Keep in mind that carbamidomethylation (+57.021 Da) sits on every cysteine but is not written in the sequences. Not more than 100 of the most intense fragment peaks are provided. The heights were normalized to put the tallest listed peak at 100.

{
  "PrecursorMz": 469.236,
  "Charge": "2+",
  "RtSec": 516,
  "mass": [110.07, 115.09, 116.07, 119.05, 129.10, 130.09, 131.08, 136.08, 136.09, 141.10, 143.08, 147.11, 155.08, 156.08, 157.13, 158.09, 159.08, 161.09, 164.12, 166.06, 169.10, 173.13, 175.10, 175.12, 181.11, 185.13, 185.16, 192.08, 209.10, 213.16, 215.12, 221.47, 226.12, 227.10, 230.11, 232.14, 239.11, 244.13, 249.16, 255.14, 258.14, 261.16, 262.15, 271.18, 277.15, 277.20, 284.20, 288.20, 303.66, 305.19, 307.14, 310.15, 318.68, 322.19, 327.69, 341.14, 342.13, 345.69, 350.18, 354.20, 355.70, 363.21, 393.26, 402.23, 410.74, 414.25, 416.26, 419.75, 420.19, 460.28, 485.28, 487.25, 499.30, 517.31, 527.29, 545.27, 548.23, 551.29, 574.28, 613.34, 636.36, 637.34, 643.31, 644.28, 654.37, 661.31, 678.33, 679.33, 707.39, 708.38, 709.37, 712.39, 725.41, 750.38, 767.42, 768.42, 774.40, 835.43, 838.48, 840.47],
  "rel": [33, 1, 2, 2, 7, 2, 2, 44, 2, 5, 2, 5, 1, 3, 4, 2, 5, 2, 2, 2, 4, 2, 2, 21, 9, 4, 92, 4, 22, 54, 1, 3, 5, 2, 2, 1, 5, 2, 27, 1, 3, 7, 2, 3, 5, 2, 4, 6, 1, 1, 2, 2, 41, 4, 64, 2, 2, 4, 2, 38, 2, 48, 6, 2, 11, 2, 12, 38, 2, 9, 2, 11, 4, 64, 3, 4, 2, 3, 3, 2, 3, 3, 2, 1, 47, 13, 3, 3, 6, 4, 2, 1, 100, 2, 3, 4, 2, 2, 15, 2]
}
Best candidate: YLSSPENK (0.90)
Elemental formula: C41H64N10O15 | Calculated mass: 936.4553 Da | Intensity explained: 13% | Cleavages seen: 6 of 7 | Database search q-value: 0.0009 | Source protein: Coatomer subunit epsilon-1 (At1g30630, Q9SA78) | Position in protein: 80-87 | Organism: Arabidopsis thaliana | Measured neutral mass: 936.457 Da | Cleavage: one end was not made by the enzyme
Identified fragments: y1-H2O (129.10); y1-NH3 (130.09); imm(Y) (136.08); y1 (147.11); y4^2+ (244.13); a2 (249.16); y2 (261.16); b2 (277.15); y4 (487.25); y5 (574.28); y6-H2O (643.31); y6-NH3 (644.28); y6 (661.31); y7 (774.40)

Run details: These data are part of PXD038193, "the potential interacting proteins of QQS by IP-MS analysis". The biological source of the sample is Arabidopsis thaliana. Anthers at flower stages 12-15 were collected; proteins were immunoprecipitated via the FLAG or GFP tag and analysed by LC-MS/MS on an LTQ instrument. Sample details: material: anthers; time: flower stage 12-15; genotype: QQS overexpression (35S:QQS-GFP); extract: anti-GFP immunoprecipitation. Digestion: trypsin. Measured on LTQ (HCD).